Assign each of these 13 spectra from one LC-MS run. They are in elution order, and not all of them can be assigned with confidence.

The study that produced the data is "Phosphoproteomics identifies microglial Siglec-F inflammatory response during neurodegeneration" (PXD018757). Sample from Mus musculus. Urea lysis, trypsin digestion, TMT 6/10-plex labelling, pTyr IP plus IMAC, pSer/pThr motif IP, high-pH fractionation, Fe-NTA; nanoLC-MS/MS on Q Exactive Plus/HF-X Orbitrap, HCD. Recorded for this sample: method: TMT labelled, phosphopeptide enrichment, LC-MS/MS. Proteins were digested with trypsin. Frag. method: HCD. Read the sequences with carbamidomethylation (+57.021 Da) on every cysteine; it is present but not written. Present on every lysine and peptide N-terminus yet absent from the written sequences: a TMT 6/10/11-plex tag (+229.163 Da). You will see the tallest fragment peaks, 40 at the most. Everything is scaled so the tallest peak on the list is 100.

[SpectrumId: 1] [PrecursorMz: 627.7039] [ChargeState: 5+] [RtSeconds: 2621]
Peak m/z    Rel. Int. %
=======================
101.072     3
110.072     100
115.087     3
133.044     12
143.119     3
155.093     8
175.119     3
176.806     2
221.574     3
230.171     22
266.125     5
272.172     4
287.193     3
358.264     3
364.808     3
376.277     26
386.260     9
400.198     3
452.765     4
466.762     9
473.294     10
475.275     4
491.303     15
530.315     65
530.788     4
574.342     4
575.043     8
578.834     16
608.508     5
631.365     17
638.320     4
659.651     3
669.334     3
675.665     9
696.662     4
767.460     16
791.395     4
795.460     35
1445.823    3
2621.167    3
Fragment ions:
376.277 y(1) +K
491.303 y(2) +D
287.193 b(1) +G
386.260 b(2) +V
473.294 b(3) +S
530.315 b(4) +G
795.460 b(7) +PPA
466.762 b(8)^2 +H
530.788 b(9)^2 +Q
574.342 y(3)-64
631.365 y(4)-64
791.395 y(5)-64
358.264 a(2)
767.460 a(7)
266.125 internal-HQ
101.072 Q immonium
110.072 H immonium
133.044 C(cam) immonium
230.171 tag ion
Suggested sequence: GVSGPPAHQGLGGPGHRPSS[Phospho]HCGM[Oxidation]DK (uncertain, 45%); alternatively GVSGPPAHQGLGGPGHRPS[Phospho]SHCGM[Oxidation]DK (uncertain, 40%)
Precursor neutral mass: 3133.483 Da

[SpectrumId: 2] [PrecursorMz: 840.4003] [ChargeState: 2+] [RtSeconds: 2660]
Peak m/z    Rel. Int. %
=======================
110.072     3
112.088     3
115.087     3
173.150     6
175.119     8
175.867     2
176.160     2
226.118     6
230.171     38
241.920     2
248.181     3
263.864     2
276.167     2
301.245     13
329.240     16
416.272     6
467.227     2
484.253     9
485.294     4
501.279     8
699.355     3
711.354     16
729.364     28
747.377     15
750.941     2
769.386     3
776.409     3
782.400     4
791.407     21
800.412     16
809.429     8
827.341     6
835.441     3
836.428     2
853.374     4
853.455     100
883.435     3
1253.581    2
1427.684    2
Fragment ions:
175.119 y(1) +R
276.167 y(2) +T
501.279 y(4) +PQ
853.455 y(8)
329.240 b(1) +V
416.272 b(2) +S
827.341 b(5) +S[Phospho]ED
484.253 y(4)-17
835.441 y(8)-18
836.428 y(8)-17
1253.581 y(12)-98
485.294 b(3)-98
729.364 b(5)-98
883.435 b(7)-98
301.245 a(1)
791.407 precursor-98^2
226.118 internal-PQ
112.088 R-17 immonium
230.171 tag ion
Suggested sequence: VSS[Phospho]EDPGPTPQTR (secure, 98%)
Backbone bonds with an ion: 6 of 12
Precursor neutral mass: 1678.786 Da

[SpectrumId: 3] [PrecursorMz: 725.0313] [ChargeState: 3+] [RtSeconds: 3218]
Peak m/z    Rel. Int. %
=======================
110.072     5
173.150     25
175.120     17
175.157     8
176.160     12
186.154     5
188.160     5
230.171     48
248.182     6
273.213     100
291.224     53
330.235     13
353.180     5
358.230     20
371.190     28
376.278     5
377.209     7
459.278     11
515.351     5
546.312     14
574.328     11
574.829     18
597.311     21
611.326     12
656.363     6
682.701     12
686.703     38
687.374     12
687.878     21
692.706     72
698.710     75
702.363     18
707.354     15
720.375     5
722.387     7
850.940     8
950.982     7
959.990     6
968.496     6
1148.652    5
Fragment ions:
175.120 y(1) +R
574.328 y(8)^2
687.374 y(10)^2 +PE
358.230 b(1) +Q
459.278 b(2) +T
546.312 b(3) +S
515.351 y(2)-17
702.363 b(5)-98
330.235 a(1)
230.171 tag ion
Suggested sequence: QTSSS[Phospho]PEGCGVEIKR (uncertain, 60%); alternatively QTSS[Phospho]SPEGCGVEIKR (outside chance, 30%)
Precursor neutral mass: 2172.072 Da

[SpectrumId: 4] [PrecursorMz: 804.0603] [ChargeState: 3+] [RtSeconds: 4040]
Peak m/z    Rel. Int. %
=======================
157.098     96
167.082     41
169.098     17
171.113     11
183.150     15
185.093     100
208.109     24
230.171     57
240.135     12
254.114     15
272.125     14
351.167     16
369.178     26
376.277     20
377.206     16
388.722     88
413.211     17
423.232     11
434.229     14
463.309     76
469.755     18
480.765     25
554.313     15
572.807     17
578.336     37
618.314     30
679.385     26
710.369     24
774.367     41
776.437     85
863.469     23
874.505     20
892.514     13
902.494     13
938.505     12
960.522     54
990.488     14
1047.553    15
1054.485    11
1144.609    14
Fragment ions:
376.277 y(1) +K
463.309 y(2) +S
578.336 y(3) +D
679.385 y(4) +T
776.437 y(5) +P
388.722 y(5)^2
863.469 y(6) +S
960.522 y(7) +P
480.765 y(7)^2
1047.553 y(8) +S
1144.609 y(9) +P
572.807 y(9)^2
377.206 b(1) +M[Oxidation]
434.229 b(2) +G
618.314 b(4) +PS
423.232 y(6)-18^2
554.313 b(4)-64
774.367 b(6)-98
157.098 internal-PS-28
167.082 internal-PS-18
185.093 internal-PS
254.114 internal-PSS-18
272.125 internal-PSS
369.178 internal-PSPS
230.171 tag ion
Suggested sequence: M[Oxidation]GPSSS[Phospho]PIPSPSPSPTDSK (favoured, 75%); alternatively M[Oxidation]GPSS[Phospho]SPIPSPSPSPTDSK (outside chance, 20%)
Precursor neutral mass: 2409.159 Da

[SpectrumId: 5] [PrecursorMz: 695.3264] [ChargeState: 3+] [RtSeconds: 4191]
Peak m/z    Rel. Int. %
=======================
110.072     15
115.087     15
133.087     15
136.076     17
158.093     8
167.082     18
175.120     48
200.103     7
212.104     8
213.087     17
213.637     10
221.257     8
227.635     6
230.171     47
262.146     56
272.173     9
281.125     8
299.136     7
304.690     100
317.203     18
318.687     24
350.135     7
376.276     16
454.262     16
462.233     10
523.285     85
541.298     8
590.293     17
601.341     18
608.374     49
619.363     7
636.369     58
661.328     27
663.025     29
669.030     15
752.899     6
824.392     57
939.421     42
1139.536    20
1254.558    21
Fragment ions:
175.120 y(1) +R
462.233 y(4) +ASE
590.293 y(5) +Q
661.328 y(6) +A
824.392 y(7) +Y
939.421 y(8) +D
1139.536 y(10) +SL
317.203 b(1) +S
454.262 b(2) +H
227.635 b(2)^2
158.093 y(1)-17
523.285 b(3)-98
262.146 b(3)-98^2
636.369 b(4)-98
318.687 b(4)-98^2
200.103 internal-AQ
212.104 internal-PN
281.125 internal-PNS-18
299.136 internal-PNS
350.135 internal-DYA
110.072 H immonium
136.076 Y immonium
230.171 tag ion
Suggested sequence: SHS[Phospho]LPNSLDYAQASER (secure, 99%)
Backbone bonds with an ion: 9 of 15
Precursor neutral mass: 2082.957 Da

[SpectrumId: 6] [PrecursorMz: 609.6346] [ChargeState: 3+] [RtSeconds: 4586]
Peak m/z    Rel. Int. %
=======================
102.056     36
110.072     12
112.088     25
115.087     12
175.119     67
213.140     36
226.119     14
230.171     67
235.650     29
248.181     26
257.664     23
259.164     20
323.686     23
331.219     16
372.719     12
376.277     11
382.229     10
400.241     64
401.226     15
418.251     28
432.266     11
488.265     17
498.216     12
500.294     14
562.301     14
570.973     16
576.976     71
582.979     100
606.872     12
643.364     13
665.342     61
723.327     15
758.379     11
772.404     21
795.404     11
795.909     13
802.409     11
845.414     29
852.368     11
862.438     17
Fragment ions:
175.119 y(1) +R
418.251 y(3) +SR
259.164 y(4)^2 +V
323.686 y(5)^2 +E
862.438 y(7) +SE
488.265 y(8)^2 +L
665.342 y(11)^2 +PQE
331.219 b(1) +T
498.216 b(2) +S[Phospho]
723.327 b(4) +PQ
852.368 b(5) +E
401.226 y(3)-17
500.294 y(4)-17
758.379 y(6)-17
845.414 y(7)-17
400.241 b(2)-98
576.976 precursor-98^3
226.119 internal-PQ
102.056 E immonium
112.088 R-17 immonium
230.171 tag ion
Suggested sequence: TS[Phospho]PQELSEEVSRR (probable, 90%); alternatively T[Phospho]SPQELSEEVSRR (outside chance, 5%)
Backbone bonds with an ion: 9 of 12
Precursor neutral mass: 1825.882 Da

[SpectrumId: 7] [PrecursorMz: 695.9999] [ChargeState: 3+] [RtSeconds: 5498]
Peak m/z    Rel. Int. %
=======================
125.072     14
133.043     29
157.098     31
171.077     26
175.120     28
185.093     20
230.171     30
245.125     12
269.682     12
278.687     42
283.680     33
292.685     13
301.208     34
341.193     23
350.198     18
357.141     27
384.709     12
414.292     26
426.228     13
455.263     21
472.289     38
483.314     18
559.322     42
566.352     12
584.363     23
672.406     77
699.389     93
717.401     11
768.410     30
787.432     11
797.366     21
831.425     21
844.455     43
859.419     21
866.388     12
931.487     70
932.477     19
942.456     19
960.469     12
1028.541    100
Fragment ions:
175.120 y(1) +R
472.289 y(4) +PLS
559.322 y(5) +S
672.406 y(6) +L
787.432 y(7) +D
844.455 y(8) +G
931.487 y(9) +S
1028.541 y(10) +P
301.208 b(1) +A
414.292 b(2) +L
797.366 b(5) +S[Phospho]TD
245.125 y(2)-17
455.263 y(4)-17
483.314 b(3)-98
584.363 b(4)-98
699.389 b(5)-98
859.419 b(6)-98
960.469 b(7)-98
157.098 internal-PS-28
185.093 internal-PS
357.141 internal-PSGD
133.043 C(cam) immonium
230.171 tag ion
Suggested sequence: ALS[Phospho]TDCTPSGDLSPLSR (probable, 90%); alternatively ALST[Phospho]DCTPSGDLSPLSR (outside chance, 10%)
Backbone bonds with an ion: 11 of 16
Precursor neutral mass: 2084.978 Da

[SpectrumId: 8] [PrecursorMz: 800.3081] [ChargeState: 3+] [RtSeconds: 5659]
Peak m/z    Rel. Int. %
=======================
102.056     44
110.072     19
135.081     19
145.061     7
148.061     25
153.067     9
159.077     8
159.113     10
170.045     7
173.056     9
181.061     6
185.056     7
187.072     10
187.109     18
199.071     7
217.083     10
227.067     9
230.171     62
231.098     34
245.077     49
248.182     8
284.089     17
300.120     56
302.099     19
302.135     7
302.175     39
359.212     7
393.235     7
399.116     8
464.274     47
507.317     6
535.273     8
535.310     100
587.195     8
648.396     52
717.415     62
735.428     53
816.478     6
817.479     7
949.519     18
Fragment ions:
148.061 y(1) +E
393.235 b(1) +Y
464.274 b(2) +A
535.310 b(3) +A
648.396 b(4) +L
735.428 b(5) +S
949.519 b(7) +VD
231.098 y(2)-98
717.415 b(5)-18
816.478 b(6)-18
507.317 a(3)
145.061 internal-DG-28
159.077 internal-GE-28
159.113 internal-SV-28
173.056 internal-DG
187.072 internal-GE
187.109 internal-SV
217.083 internal-ED-28
227.067 internal-ED-18
245.077 internal-ED
284.089 internal-DGE-18
302.099 internal-DGE
302.135 internal-SVD
102.056 E immonium
230.171 tag ion
Suggested sequence: YAALSVDGEDEDEGDDCT[Phospho]E (probable, 90%)
Backbone bonds with an ion: 7 of 18
Precursor neutral mass: 2397.902 Da

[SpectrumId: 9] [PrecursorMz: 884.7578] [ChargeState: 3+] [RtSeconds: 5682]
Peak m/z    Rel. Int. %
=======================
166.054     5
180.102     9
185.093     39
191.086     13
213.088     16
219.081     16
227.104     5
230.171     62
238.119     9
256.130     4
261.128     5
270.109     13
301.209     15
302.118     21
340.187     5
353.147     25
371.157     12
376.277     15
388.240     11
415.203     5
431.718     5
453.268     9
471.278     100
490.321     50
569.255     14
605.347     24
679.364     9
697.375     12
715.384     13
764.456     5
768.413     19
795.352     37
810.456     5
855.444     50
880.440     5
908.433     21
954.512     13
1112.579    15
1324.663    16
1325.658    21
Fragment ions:
376.277 y(1) +K
490.321 y(2) +N
605.347 y(3) +D
768.413 y(4) +Y
855.444 y(5) +S
954.512 y(6) +V
1112.579 y(8) +GT
1324.663 y(10) +PD
301.209 b(1) +A
388.240 b(2) +S
569.255 b(3) +T[Phospho]
795.352 b(5) +PE
908.433 b(6) +I
471.278 b(3)-98
697.375 b(5)-98
810.456 b(6)-98
880.440 a(6)
185.093 internal-PD-28
191.086 internal-M[Oxidation]A-28
213.088 internal-PD
219.081 internal-M[Oxidation]A
227.104 internal-PE
261.128 internal-IM[Oxidation]
270.109 internal-PDG
340.187 internal-PEI
371.157 internal-TPDG
230.171 tag ion
1325.658 y(10) iso1
Suggested sequence: AST[Phospho]PEIM[Oxidation]ATTPDGTVSYDNK (secure, 98%)
Backbone bonds with an ion: 13 of 19
Precursor neutral mass: 2651.252 Da

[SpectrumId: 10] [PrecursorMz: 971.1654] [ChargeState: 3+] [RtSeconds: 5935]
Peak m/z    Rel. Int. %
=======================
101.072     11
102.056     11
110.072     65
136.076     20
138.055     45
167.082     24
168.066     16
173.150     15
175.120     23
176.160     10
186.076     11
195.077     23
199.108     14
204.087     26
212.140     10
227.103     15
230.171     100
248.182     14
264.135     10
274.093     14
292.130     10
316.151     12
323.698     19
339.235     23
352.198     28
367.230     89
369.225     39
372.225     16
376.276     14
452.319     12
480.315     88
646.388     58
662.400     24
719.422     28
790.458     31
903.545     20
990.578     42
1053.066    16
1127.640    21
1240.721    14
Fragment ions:
175.120 y(1) +R
369.225 y(3) +PP
662.400 y(6) +PPV
719.422 y(7) +G
790.458 y(8) +A
903.545 y(9) +I
990.578 y(10) +S
1127.640 y(11) +H
1240.721 y(12) +L
367.230 b(1) +H
480.315 b(2) +L
352.198 y(3)-17
646.388 b(4)-98
323.698 b(4)-98^2
372.225 b(5)-98^2
339.235 a(1)
452.319 a(2)
101.072 Q immonium
102.056 E immonium
110.072 H immonium
230.171 tag ion
Suggested sequence: HLPS[Phospho]PPLTQEM[Oxidation]DLHSIAGPPVPPR (secure, 99%)
Backbone bonds with an ion: 11 of 23
Precursor neutral mass: 2910.474 Da

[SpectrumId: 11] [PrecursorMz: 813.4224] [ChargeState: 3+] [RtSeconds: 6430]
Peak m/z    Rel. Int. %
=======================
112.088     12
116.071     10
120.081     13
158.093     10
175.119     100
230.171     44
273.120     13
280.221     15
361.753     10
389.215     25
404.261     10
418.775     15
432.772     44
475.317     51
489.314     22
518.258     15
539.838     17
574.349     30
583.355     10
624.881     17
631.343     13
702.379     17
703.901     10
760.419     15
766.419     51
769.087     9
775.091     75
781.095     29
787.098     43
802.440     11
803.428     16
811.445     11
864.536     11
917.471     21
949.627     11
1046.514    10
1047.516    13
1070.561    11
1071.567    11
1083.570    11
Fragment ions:
175.119 y(1) +R
389.215 y(3) +VD
518.258 y(4) +E
631.343 y(5) +I
702.379 y(6) +A
803.428 y(7) +T
917.471 y(8) +N
1046.514 y(9) +E
404.261 b(3)^2 +KYG
864.536 b(4) +G
432.772 b(4)^2
489.314 b(5)^2 +I
539.838 b(6)^2 +T
158.093 y(1)-17
273.120 y(2)-17
574.349 b(7)-98^2
1083.570 b(16)-98^2
112.088 R-17 immonium
120.081 F immonium
230.171 tag ion
Suggested sequence: KYGGITS[Phospho]FENTAIEVDR (probable, 95%)
Backbone bonds with an ion: 12 of 16
Precursor neutral mass: 2437.245 Da

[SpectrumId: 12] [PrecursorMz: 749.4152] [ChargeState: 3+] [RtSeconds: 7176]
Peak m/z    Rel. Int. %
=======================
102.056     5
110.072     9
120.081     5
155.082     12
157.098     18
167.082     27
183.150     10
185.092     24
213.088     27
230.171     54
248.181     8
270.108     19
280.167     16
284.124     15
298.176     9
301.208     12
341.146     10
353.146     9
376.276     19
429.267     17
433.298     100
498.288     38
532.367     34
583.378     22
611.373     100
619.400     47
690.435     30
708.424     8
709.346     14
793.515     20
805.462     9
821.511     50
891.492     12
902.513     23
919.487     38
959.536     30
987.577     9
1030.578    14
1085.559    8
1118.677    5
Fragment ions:
376.276 y(1) +K
433.298 y(2) +G
532.367 y(3) +V
619.400 y(4) +S
690.435 y(5) +A
805.462 y(6) +D
902.513 y(7) +P
959.536 y(8) +G
1030.578 y(9) +A
301.208 b(1) +A
429.267 b(2) +Q
709.346 b(4) +S[Phospho]L
919.487 b(6) +PL
498.288 b(3)-98
611.373 b(4)-98
708.424 b(5)-98
821.511 b(6)-98
1085.559 b(8)-18
1118.677 b(9)-98
891.492 a(6)
155.082 internal-GP
157.098 internal-VG
167.082 internal-PS-18
185.092 internal-PS
213.088 internal-PD
270.108 internal-GPD
280.167 internal-LPS-18
284.124 internal-PDA
298.176 internal-LPS
341.146 internal-AGPD
230.171 tag ion
Suggested sequence: AQS[Phospho]LPLPSLAGPDASVGK (secure, 99%)
Backbone bonds with an ion: 13 of 17
Precursor neutral mass: 2245.224 Da

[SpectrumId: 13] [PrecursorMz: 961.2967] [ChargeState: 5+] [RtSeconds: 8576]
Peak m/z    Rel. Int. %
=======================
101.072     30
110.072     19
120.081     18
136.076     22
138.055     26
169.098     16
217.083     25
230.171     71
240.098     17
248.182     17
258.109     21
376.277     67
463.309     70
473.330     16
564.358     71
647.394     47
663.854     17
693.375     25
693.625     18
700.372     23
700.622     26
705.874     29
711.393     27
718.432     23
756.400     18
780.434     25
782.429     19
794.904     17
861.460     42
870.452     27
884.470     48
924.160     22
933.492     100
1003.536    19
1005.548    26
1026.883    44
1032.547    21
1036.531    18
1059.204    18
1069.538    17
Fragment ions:
376.277 y(1) +K
463.309 y(2) +S
564.358 y(3) +T
711.393 y(4) +M[Oxidation]
782.429 y(5) +A
1069.538 y(8) +TDA
705.874 b(8)^2
756.400 b(9)^2 +T
870.452 b(11)^2 +ID
780.434 b(14)^3 +ELK
861.460 b(16)^3 +QD
647.394 y(4)-64
693.375 y(4)-18
718.432 y(5)-64
1005.548 y(8)-64
258.109 internal-DAA
101.072 Q immonium
110.072 H immonium
120.081 F immonium
230.171 tag ion
Suggested sequence: EDQKGQEHTIDELKQDS[Phospho]FPISLEQAVTDAAM[Oxidation]TSK (uncertain, 45%); alternatively EDQKGQEHTIDELKQDSFPIS[Phospho]LEQAVTDAAM[Oxidation]TSK (uncertain, 40%)
Precursor neutral mass: 4801.447 Da